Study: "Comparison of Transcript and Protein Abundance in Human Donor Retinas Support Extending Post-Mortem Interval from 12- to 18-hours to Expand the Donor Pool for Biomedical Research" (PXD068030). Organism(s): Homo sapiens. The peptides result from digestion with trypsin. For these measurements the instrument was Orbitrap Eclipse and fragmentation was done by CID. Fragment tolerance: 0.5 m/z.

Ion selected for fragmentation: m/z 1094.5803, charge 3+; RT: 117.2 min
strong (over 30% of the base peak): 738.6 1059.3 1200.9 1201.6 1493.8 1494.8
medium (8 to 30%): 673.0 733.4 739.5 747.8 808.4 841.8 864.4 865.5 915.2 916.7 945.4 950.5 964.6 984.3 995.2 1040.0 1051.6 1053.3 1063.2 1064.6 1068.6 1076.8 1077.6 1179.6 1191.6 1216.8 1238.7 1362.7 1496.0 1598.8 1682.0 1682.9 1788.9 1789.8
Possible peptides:
  (tmtpro)-VLTDSGSLDSTIPGIENTITVTTEQLTTA | low
Marked peaks:
y8: 864.4
y10: 1064.6
y17: 1788.9
b4: 733.4
b7: 964.6
b12: 1493.8
b18²⁺: 1053.3
b11-H2O: 1362.7
b21-H2O²⁺: 1200.9
b16²⁺ or y9-H2O: 945.4
y8 iso1: 865.5
b12 iso1: 1494.8
y17 iso1: 1789.8